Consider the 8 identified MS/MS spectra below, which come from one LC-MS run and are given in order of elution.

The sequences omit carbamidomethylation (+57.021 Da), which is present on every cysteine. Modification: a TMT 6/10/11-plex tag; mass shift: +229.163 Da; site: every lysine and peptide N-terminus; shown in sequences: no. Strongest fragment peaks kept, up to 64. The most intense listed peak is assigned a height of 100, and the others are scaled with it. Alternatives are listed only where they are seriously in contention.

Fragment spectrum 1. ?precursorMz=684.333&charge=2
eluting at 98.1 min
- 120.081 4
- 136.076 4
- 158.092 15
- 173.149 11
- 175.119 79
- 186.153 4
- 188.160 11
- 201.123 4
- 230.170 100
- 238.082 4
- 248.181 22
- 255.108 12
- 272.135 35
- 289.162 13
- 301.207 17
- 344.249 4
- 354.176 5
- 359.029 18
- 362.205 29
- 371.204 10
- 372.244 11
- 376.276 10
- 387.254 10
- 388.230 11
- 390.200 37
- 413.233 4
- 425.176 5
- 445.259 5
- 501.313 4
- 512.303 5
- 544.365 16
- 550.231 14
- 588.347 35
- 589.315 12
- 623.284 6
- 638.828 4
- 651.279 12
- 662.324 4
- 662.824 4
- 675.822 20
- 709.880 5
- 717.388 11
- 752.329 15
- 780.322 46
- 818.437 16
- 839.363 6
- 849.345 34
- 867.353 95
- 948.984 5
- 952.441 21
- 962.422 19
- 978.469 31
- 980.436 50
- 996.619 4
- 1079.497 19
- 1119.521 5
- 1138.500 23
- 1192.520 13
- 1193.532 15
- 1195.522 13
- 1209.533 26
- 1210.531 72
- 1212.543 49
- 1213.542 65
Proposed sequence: CCTESLVNR, 0.99
Elemental formula: C51[13C]4H95N16[15N]O19S2
Backbone bonds with an ion: 8 of 8
Precursor neutral mass: 1366.651 Da
Fragment assignments:
- 120.081 4 (unassigned)
- 136.076 4 (unassigned)
- 158.092 15 (y1-NH3)
- 173.149 11 (unassigned)
- 175.119 79 (y1)
- 186.153 4 (unassigned)
- 188.160 11 (unassigned)
- 201.123 4 (int. SL)
- 230.170 100 (whole tag)
- 238.082 4 (unassigned)
- 248.181 22 (unassigned)
- 255.108 12 (unassigned)
- 272.135 35 (y2-NH3)
- 289.162 13 (y2)
- 301.207 17 (unassigned)
- 344.249 4 (unassigned)
- 354.176 5 (unassigned)
- 359.029 18 (unassigned)
- 362.205 29 (a1)
- 371.204 10 (y3-NH3)
- 372.244 11 (unassigned)
- 376.276 10 (unassigned)
- 387.254 10 (unassigned)
- 388.230 11 (y3)
- 390.200 37 (b1)
- 413.233 4 (unassigned)
- 425.176 5 (unassigned)
- 445.259 5 (unassigned)
- 501.313 4 (y4)
- 512.303 5 (unassigned)
- 544.365 16 (unassigned)
- 550.231 14 (b2)
- 588.347 35 (y5)
- 589.315 12 (unassigned)
- 623.284 6 (a3)
- 638.828 4 (unassigned)
- 651.279 12 (b3)
- 662.324 4 (unassigned)
- 662.824 4 (unassigned)
- 675.822 20 (precursor-NH3++)
- 709.880 5 (unassigned)
- 717.388 11 (y6)
- 752.329 15 (a4)
- 780.322 46 (b4)
- 818.437 16 (y7)
- 839.363 6 (a5)
- 849.345 34 (b5-H2O)
- 867.353 95 (b5)
- 948.984 5 (unassigned)
- 952.441 21 (a6)
- 962.422 19 (b6-H2O)
- 978.469 31 (y8)
- 980.436 50 (b6)
- 996.619 4 (unassigned)
- 1079.497 19 (b7)
- 1119.521 5 (unassigned)
- 1138.500 23 (unassigned)
- 1192.520 13 (unassigned)
- 1193.532 15 (unassigned)
- 1195.522 13 (unassigned)
- 1209.533 26 (unassigned)
- 1210.531 72 (unassigned)
- 1212.543 49 (unassigned)
- 1213.542 65 (unassigned)

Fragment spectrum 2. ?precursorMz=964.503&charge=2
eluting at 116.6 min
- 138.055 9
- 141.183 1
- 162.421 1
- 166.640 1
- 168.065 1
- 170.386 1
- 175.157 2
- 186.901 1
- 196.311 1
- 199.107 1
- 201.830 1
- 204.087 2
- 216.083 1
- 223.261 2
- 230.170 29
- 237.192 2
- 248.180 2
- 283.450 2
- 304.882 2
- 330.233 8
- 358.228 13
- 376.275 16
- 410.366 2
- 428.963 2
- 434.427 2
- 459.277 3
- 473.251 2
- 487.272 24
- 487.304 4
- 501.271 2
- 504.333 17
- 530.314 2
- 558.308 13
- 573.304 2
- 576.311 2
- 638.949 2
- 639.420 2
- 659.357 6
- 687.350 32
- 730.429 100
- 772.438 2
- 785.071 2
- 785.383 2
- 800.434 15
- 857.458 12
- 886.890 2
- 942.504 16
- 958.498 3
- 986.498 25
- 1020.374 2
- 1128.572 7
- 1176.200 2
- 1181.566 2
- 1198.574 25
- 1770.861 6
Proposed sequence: QEAELGEPDPEQK, 0.99
Elemental formula: C77[13C]8H136N18[15N]2O30
Backbone bonds with an ion: 10 of 12
Precursor neutral mass: 1926.991 Da
Fragment assignments:
- 138.055 9 (unassigned)
- 141.183 1 (unassigned)
- 162.421 1 (unassigned)
- 166.640 1 (unassigned)
- 168.065 1 (unassigned)
- 170.386 1 (unassigned)
- 175.157 2 (unassigned)
- 186.901 1 (unassigned)
- 196.311 1 (unassigned)
- 199.107 1 (unassigned)
- 201.830 1 (unassigned)
- 204.087 2 (unassigned)
- 216.083 1 (unassigned)
- 223.261 2 (unassigned)
- 230.170 29 (whole tag)
- 237.192 2 (unassigned)
- 248.180 2 (unassigned)
- 283.450 2 (unassigned)
- 304.882 2 (unassigned)
- 330.233 8 (a1)
- 358.228 13 (b1)
- 376.275 16 (y1)
- 410.366 2 (unassigned)
- 428.963 2 (unassigned)
- 434.427 2 (unassigned)
- 459.277 3 (a2)
- 473.251 2 (unassigned)
- 487.272 24 (b2)
- 487.304 4 (y2-NH3)
- 501.271 2 (unassigned)
- 504.333 17 (y2)
- 530.314 2 (a3)
- 558.308 13 (b3)
- 573.304 2 (unassigned)
- 576.311 2 (unassigned)
- 638.949 2 (unassigned)
- 639.420 2 (unassigned)
- 659.357 6 (a4)
- 687.350 32 (b4)
- 730.429 100 (y4)
- 772.438 2 (a5)
- 785.071 2 (unassigned)
- 785.383 2 (unassigned)
- 800.434 15 (b5)
- 857.458 12 (b6)
- 886.890 2 (unassigned)
- 942.504 16 (y6)
- 958.498 3 (a7)
- 986.498 25 (b7)
- 1020.374 2 (unassigned)
- 1128.572 7 (y8)
- 1176.200 2 (unassigned)
- 1181.566 2 (unassigned)
- 1198.574 25 (b9)
- 1770.861 6 (unassigned)

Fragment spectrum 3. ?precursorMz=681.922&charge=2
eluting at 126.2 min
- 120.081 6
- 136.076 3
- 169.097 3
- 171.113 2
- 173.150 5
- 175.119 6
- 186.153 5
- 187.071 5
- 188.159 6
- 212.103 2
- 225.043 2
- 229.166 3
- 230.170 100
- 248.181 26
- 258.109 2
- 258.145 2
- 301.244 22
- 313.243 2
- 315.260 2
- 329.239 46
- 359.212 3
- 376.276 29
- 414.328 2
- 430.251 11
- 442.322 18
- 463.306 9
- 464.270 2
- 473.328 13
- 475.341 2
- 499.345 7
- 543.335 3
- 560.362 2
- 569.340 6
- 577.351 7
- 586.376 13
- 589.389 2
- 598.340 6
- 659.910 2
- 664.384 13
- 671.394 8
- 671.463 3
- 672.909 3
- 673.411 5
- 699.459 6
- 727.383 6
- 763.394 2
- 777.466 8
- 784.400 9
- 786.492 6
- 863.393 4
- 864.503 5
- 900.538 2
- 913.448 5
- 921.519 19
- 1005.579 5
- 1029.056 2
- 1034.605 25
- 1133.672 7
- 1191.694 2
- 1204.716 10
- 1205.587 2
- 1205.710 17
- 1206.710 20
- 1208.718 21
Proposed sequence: VIGSLSNSK, 0.99
Elemental formula: C54[13C]8H109N13[15N]2O18
Backbone bonds with an ion: 8 of 8
Precursor neutral mass: 1361.829 Da
Fragment assignments:
- 120.081 6 (unassigned)
- 136.076 3 (unassigned)
- 169.097 3 (unassigned)
- 171.113 2 (int. IG)
- 173.150 5 (unassigned)
- 175.119 6 (unassigned)
- 186.153 5 (unassigned)
- 187.071 5 (unassigned)
- 188.159 6 (unassigned)
- 212.103 2 (unassigned)
- 225.043 2 (unassigned)
- 229.166 3 (unassigned)
- 230.170 100 (whole tag)
- 248.181 26 (unassigned)
- 258.109 2 (unassigned)
- 258.145 2 (int. IGS)
- 301.244 22 (a1)
- 313.243 2 (unassigned)
- 315.260 2 (unassigned)
- 329.239 46 (b1)
- 359.212 3 (unassigned)
- 376.276 29 (y1)
- 414.328 2 (a2)
- 430.251 11 (unassigned)
- 442.322 18 (b2)
- 463.306 9 (y2)
- 464.270 2 (unassigned)
- 473.328 13 (unassigned)
- 475.341 2 (unassigned)
- 499.345 7 (b3)
- 543.335 3 (unassigned)
- 560.362 2 (unassigned)
- 569.340 6 (unassigned)
- 577.351 7 (y3)
- 586.376 13 (b4)
- 589.389 2 (unassigned)
- 598.340 6 (unassigned)
- 659.910 2 (unassigned)
- 664.384 13 (y4)
- 671.394 8 (unassigned)
- 671.463 3 (a5)
- 672.909 3 (unassigned)
- 673.411 5 (precursor-NH3++)
- 699.459 6 (b5)
- 727.383 6 (unassigned)
- 763.394 2 (unassigned)
- 777.466 8 (y5)
- 784.400 9 (unassigned)
- 786.492 6 (b6)
- 863.393 4 (unassigned)
- 864.503 5 (y6)
- 900.538 2 (b7)
- 913.448 5 (unassigned)
- 921.519 19 (y7)
- 1005.579 5 (unassigned)
- 1029.056 2 (unassigned)
- 1034.605 25 (y8)
- 1133.672 7 (unassigned)
- 1191.694 2 (unassigned)
- 1204.716 10 (unassigned)
- 1205.587 2 (unassigned)
- 1205.710 17 (unassigned)
- 1206.710 20 (unassigned)
- 1208.718 21 (unassigned)

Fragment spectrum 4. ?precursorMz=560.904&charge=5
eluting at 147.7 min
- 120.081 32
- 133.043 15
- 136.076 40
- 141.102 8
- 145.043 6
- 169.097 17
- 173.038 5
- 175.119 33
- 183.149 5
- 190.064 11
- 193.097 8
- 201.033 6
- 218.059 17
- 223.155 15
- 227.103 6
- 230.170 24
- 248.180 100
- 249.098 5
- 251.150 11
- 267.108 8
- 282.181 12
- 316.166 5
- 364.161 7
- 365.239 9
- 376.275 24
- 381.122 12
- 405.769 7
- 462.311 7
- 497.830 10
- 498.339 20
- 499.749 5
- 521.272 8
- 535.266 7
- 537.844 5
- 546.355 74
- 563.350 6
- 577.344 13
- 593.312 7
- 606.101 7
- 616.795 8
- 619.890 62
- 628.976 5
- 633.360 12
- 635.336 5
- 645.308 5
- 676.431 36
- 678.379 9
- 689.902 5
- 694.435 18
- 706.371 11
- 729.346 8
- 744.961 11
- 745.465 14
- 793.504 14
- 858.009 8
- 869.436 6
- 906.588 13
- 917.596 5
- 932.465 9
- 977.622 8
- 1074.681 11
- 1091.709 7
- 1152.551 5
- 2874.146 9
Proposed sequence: CGYAGSNFPEHIFPALVGRPIIR, 0.90
Elemental formula: C126[13C]4H199N34[15N]O32S
Backbone bonds with an ion: 10 of 22
Precursor neutral mass: 2799.484 Da
Fragment assignments:
- 120.081 32 (imm. F)
- 133.043 15 (imm. C(cam))
- 136.076 40 (imm. Y)
- 141.102 8 (int. PA-CO)
- 145.043 6 (unassigned)
- 169.097 17 (int. PA)
- 173.038 5 (unassigned)
- 175.119 33 (y1)
- 183.149 5 (unassigned)
- 190.064 11 (unassigned)
- 193.097 8 (unassigned)
- 201.033 6 (unassigned)
- 218.059 17 (unassigned)
- 223.155 15 (int. HI-CO)
- 227.103 6 (int. PE)
- 230.170 24 (whole tag)
- 248.180 100 (unassigned)
- 249.098 5 (int. EH-H2O)
- 251.150 11 (int. HI)
- 267.108 8 (int. EH)
- 282.181 12 (int. PAL)
- 316.166 5 (int. FPA)
- 364.161 7 (int. PEH)
- 365.239 9 (unassigned)
- 376.275 24 (unassigned)
- 381.122 12 (unassigned)
- 405.769 7 (y7++)
- 462.311 7 (y8++)
- 497.830 10 (y9++)
- 498.339 20 (y4)
- 499.749 5 (unassigned)
- 521.272 8 (unassigned)
- 535.266 7 (unassigned)
- 537.844 5 (y10-NH3++)
- 546.355 74 (y10++)
- 563.350 6 (unassigned)
- 577.344 13 (unassigned)
- 593.312 7 (unassigned)
- 606.101 7 (unassigned)
- 616.795 8 (unassigned)
- 619.890 62 (y11++)
- 628.976 5 (unassigned)
- 633.360 12 (unassigned)
- 635.336 5 (unassigned)
- 645.308 5 (unassigned)
- 676.431 36 (y12++)
- 678.379 9 (unassigned)
- 689.902 5 (unassigned)
- 694.435 18 (y6-NH3)
- 706.371 11 (unassigned)
- 729.346 8 (unassigned)
- 744.961 11 (y13++)
- 745.465 14 (y13++ iso1)
- 793.504 14 (y7-NH3)
- 858.009 8 (y15++)
- 869.436 6 (unassigned)
- 906.588 13 (y8-NH3)
- 917.596 5 (unassigned)
- 932.465 9 (unassigned)
- 977.622 8 (y9-NH3)
- 1074.681 11 (y10-NH3)
- 1091.709 7 (y10)
- 1152.551 5 (unassigned)
- 2874.146 9 (unassigned)

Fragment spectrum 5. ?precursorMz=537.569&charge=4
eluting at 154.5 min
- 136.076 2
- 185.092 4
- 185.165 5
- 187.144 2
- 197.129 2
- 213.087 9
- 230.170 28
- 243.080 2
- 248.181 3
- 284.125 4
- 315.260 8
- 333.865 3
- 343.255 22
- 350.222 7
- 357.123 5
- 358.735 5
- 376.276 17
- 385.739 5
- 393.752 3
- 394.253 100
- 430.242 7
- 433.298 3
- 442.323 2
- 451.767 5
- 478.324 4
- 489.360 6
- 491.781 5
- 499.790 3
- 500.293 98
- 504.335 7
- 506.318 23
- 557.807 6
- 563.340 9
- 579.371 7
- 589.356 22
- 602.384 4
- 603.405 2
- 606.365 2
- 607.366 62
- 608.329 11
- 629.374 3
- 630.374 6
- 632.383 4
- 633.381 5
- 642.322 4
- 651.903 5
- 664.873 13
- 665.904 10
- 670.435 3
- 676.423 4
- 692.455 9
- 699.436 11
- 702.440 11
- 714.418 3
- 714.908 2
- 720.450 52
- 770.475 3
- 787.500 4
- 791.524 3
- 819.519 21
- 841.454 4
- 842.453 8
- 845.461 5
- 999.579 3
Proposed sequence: LYTLVLTDPDAPSRK, 0.99
Elemental formula: C92[13C]8H165N21[15N]2O28
Backbone bonds with an ion: 12 of 14
Precursor neutral mass: 2146.247 Da
Fragment assignments:
- 136.076 2 (imm. Y)
- 185.092 4 (int. PS)
- 185.165 5 (unassigned)
- 187.144 2 (unassigned)
- 197.129 2 (unassigned)
- 213.087 9 (int. DP)
- 230.170 28 (whole tag)
- 243.080 2 (unassigned)
- 248.181 3 (unassigned)
- 284.125 4 (int. PDA)
- 315.260 8 (a1)
- 333.865 3 (y7+++)
- 343.255 22 (b1)
- 350.222 7 (y4-NH3++)
- 357.123 5 (unassigned)
- 358.735 5 (y4++)
- 376.276 17 (y1)
- 385.739 5 (y5-NH3++)
- 393.752 3 (unassigned)
- 394.253 100 (y5++)
- 430.242 7 (unassigned)
- 433.298 3 (unassigned)
- 442.323 2 (unassigned)
- 451.767 5 (y6++)
- 478.324 4 (a2)
- 489.360 6 (unassigned)
- 491.781 5 (y7-NH3++)
- 499.790 3 (unassigned)
- 500.293 98 (y7++)
- 504.335 7 (unassigned)
- 506.318 23 (b2)
- 557.807 6 (y8++)
- 563.340 9 (unassigned)
- 579.371 7 (a3)
- 589.356 22 (b3-H2O)
- 602.384 4 (y3-NH3)
- 603.405 2 (unassigned)
- 606.365 2 (unassigned)
- 607.366 62 (b3)
- 608.329 11 (y9++)
- 629.374 3 (unassigned)
- 630.374 6 (unassigned)
- 632.383 4 (unassigned)
- 633.381 5 (unassigned)
- 642.322 4 (unassigned)
- 651.903 5 (unassigned)
- 664.873 13 (y10++)
- 665.904 10 (unassigned)
- 670.435 3 (unassigned)
- 676.423 4 (unassigned)
- 692.455 9 (a4)
- 699.436 11 (y4-NH3)
- 702.440 11 (b4-H2O)
- 714.418 3 (unassigned)
- 714.908 2 (unassigned)
- 720.450 52 (b4)
- 770.475 3 (y5-NH3)
- 787.500 4 (y5)
- 791.524 3 (a5)
- 819.519 21 (b5)
- 841.454 4 (unassigned)
- 842.453 8 (unassigned)
- 845.461 5 (unassigned)
- 999.579 3 (y7)

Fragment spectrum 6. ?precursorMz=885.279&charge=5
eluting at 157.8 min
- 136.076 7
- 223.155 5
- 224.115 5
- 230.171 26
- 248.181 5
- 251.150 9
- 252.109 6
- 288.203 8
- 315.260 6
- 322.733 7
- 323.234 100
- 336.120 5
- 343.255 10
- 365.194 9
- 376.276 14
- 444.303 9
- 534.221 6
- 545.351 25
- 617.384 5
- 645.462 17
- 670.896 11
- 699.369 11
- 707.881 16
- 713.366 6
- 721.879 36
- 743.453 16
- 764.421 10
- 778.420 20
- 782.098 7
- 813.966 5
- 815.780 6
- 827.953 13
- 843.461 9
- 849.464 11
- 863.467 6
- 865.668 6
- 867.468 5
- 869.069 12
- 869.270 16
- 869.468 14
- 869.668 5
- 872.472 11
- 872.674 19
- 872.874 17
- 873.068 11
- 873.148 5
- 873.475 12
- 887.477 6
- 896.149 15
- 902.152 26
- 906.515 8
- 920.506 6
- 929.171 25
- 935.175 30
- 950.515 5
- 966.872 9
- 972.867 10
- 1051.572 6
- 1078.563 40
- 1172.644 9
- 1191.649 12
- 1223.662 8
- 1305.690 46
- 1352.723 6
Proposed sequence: LTTPTYGDLNHLVSATM(+15.99)SGVTTCLRFPGQLNADLRK, 0.90
Elemental formula: C187[13C]8H319N51[15N]2O59S2
Backbone bonds with an ion: 14 of 35
Precursor neutral mass: 4421.359 Da
Fragment assignments:
- 136.076 7 (imm. Y)
- 223.155 5 (int. HL-CO)
- 224.115 5 (int. NH-CO)
- 230.171 26 (whole tag)
- 248.181 5 (unassigned)
- 251.150 9 (int. HL)
- 252.109 6 (int. NH)
- 288.203 8 (unassigned)
- 315.260 6 (a1)
- 322.733 7 (unassigned)
- 323.234 100 (y3++)
- 336.120 5 (int. YGD)
- 343.255 10 (b1)
- 365.194 9 (int. LNH)
- 376.276 14 (y1)
- 444.303 9 (b2)
- 534.221 6 (int. PTYGD)
- 545.351 25 (b3)
- 617.384 5 (unassigned)
- 645.462 17 (y3)
- 670.896 11 (y10++)
- 699.369 11 (unassigned)
- 707.881 16 (unassigned)
- 713.366 6 (b11-NH3++)
- 721.879 36 (b11++)
- 743.453 16 (b5)
- 764.421 10 (unassigned)
- 778.420 20 (b12++)
- 782.098 7 (unassigned)
- 813.966 5 (y12-NH3++)
- 815.780 6 (unassigned)
- 827.953 13 (b13++)
- 843.461 9 (unassigned)
- 849.464 11 (unassigned)
- 863.467 6 (unassigned)
- 865.668 6 (unassigned)
- 867.468 5 (unassigned)
- 869.069 12 (unassigned)
- 869.270 16 (unassigned)
- 869.468 14 (unassigned)
- 869.668 5 (unassigned)
- 872.472 11 (precursor-CH4SO^5)
- 872.674 19 (precursor-CH4SO^5 iso1)
- 872.874 17 (precursor-CH4SO^5 iso2)
- 873.068 11 (precursor-CH4SO^5 iso3)
- 873.148 5 (unassigned)
- 873.475 12 (unassigned)
- 887.477 6 (unassigned)
- 896.149 15 (unassigned)
- 902.152 26 (unassigned)
- 906.515 8 (b6)
- 920.506 6 (unassigned)
- 929.171 25 (unassigned)
- 935.175 30 (unassigned)
- 950.515 5 (unassigned)
- 966.872 9 (unassigned)
- 972.867 10 (unassigned)
- 1051.572 6 (y16-NH3++)
- 1078.563 40 (b8)
- 1172.644 9 (y19-H2O++)
- 1191.649 12 (b9)
- 1223.662 8 (unassigned)
- 1305.690 46 (b10)
- 1352.723 6 (unassigned)

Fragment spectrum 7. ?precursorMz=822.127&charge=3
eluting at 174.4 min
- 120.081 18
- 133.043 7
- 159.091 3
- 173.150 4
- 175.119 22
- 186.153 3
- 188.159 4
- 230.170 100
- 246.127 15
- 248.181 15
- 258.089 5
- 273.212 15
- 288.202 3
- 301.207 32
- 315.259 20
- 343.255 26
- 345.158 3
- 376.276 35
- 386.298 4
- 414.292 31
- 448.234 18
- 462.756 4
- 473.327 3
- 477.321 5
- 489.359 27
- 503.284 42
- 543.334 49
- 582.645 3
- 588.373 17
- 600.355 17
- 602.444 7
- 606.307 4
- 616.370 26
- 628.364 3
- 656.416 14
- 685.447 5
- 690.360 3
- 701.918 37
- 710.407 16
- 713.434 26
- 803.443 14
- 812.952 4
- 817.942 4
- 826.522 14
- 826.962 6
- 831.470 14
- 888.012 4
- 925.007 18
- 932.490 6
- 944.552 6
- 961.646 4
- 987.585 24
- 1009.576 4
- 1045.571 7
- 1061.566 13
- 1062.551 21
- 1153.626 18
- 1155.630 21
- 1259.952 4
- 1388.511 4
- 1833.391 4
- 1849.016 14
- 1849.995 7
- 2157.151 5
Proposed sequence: LCLPSFDKLELLECIR, 0.99
Elemental formula: C105[13C]8H188N24[15N]2O30S2
Backbone bonds with an ion: 12 of 15
Precursor neutral mass: 2463.359 Da
Fragment assignments:
- 120.081 18 (imm. F)
- 133.043 7 (imm. C(cam))
- 159.091 3 (unassigned)
- 173.150 4 (unassigned)
- 175.119 22 (y1)
- 186.153 3 (unassigned)
- 188.159 4 (unassigned)
- 230.170 100 (whole tag)
- 246.127 15 (unassigned)
- 248.181 15 (unassigned)
- 258.089 5 (unassigned)
- 273.212 15 (unassigned)
- 288.202 3 (y2)
- 301.207 32 (unassigned)
- 315.259 20 (a1)
- 343.255 26 (b1)
- 345.158 3 (unassigned)
- 376.276 35 (unassigned)
- 386.298 4 (unassigned)
- 414.292 31 (unassigned)
- 448.234 18 (y3)
- 462.756 4 (unassigned)
- 473.327 3 (unassigned)
- 477.321 5 (unassigned)
- 489.359 27 (unassigned)
- 503.284 42 (b2)
- 543.334 49 (unassigned)
- 582.645 3 (unassigned)
- 588.373 17 (a3)
- 600.355 17 (unassigned)
- 602.444 7 (unassigned)
- 606.307 4 (unassigned)
- 616.370 26 (b3)
- 628.364 3 (unassigned)
- 656.416 14 (unassigned)
- 685.447 5 (unassigned)
- 690.360 3 (y5)
- 701.918 37 (y9++)
- 710.407 16 (b8++)
- 713.434 26 (unassigned)
- 803.443 14 (y6)
- 812.952 4 (unassigned)
- 817.942 4 (unassigned)
- 826.522 14 (unassigned)
- 826.962 6 (unassigned)
- 831.470 14 (b10++)
- 888.012 4 (b11++)
- 925.007 18 (y13++)
- 932.490 6 (y7)
- 944.552 6 (b12++)
- 961.646 4 (unassigned)
- 987.585 24 (unassigned)
- 1009.576 4 (unassigned)
- 1045.571 7 (y8)
- 1061.566 13 (y15++)
- 1062.551 21 (b7)
- 1153.626 18 (unassigned)
- 1155.630 21 (unassigned)
- 1259.952 4 (unassigned)
- 1388.511 4 (unassigned)
- 1833.391 4 (unassigned)
- 1849.016 14 (y13)
- 1849.995 7 (unassigned)
- 2157.151 5 (unassigned)

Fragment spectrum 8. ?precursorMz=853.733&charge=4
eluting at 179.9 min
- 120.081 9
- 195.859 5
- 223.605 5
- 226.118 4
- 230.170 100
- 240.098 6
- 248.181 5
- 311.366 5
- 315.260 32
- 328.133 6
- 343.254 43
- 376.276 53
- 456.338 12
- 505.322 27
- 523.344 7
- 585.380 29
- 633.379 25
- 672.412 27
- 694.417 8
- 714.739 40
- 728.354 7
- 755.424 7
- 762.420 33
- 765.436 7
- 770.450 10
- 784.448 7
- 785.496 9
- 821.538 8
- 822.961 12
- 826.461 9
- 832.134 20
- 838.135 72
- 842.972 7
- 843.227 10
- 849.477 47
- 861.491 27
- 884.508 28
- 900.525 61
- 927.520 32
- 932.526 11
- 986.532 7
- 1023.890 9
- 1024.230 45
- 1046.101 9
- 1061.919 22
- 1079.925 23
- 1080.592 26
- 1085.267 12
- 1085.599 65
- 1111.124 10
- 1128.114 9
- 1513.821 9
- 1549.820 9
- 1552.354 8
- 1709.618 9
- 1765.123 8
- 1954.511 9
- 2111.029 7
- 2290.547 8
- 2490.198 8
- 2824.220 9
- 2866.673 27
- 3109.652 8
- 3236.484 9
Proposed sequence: LLESLDQLELRVEALREAATAVEQEK, 0.99
Elemental formula: C143[13C]8H257N37[15N]2O49
Backbone bonds with an ion: 15 of 25
Precursor neutral mass: 3410.903 Da
Fragment assignments:
- 120.081 9 (unassigned)
- 195.859 5 (unassigned)
- 223.605 5 (unassigned)
- 226.118 4 (unassigned)
- 230.170 100 (whole tag)
- 240.098 6 (unassigned)
- 248.181 5 (unassigned)
- 311.366 5 (unassigned)
- 315.260 32 (a1)
- 328.133 6 (unassigned)
- 343.254 43 (b1)
- 376.276 53 (y1)
- 456.338 12 (b2)
- 505.322 27 (y2)
- 523.344 7 (unassigned)
- 585.380 29 (b3)
- 633.379 25 (y3)
- 672.412 27 (b4)
- 694.417 8 (unassigned)
- 714.739 40 (y17+++)
- 728.354 7 (unassigned)
- 755.424 7 (unassigned)
- 762.420 33 (y4)
- 765.436 7 (unassigned)
- 770.450 10 (b11++)
- 784.448 7 (unassigned)
- 785.496 9 (b5)
- 821.538 8 (unassigned)
- 822.961 12 (y13++)
- 826.461 9 (unassigned)
- 832.134 20 (unassigned)
- 838.135 72 (y20+++)
- 842.972 7 (unassigned)
- 843.227 10 (unassigned)
- 849.477 47 (precursor-NH3++++)
- 861.491 27 (y5)
- 884.508 28 (b13++)
- 900.525 61 (b6)
- 927.520 32 (unassigned)
- 932.526 11 (y6)
- 986.532 7 (unassigned)
- 1023.890 9 (y25+++)
- 1024.230 45 (unassigned)
- 1046.101 9 (b16-NH3++)
- 1061.919 22 (unassigned)
- 1079.925 23 (unassigned)
- 1080.592 26 (unassigned)
- 1085.267 12 (unassigned)
- 1085.599 65 (unassigned)
- 1111.124 10 (unassigned)
- 1128.114 9 (unassigned)
- 1513.821 9 (unassigned)
- 1549.820 9 (unassigned)
- 1552.354 8 (unassigned)
- 1709.618 9 (unassigned)
- 1765.123 8 (unassigned)
- 1954.511 9 (unassigned)
- 2111.029 7 (unassigned)
- 2290.547 8 (unassigned)
- 2490.198 8 (unassigned)
- 2824.220 9 (unassigned)
- 2866.673 27 (unassigned)
- 3109.652 8 (unassigned)
- 3236.484 9 (unassigned)

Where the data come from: Biological source: Homo sapiens. Sample details: material: lung tissue; clinical group: never-smoker lung adenocarcinoma without EGFR or ALK alteration; extract: tryptic peptides, high-pH reversed-phase fraction, global proteome; fraction: 22. The peptides come from proteins digested with trypsin. Acquisition details: instrument Q Exactive, fragmentation HCD.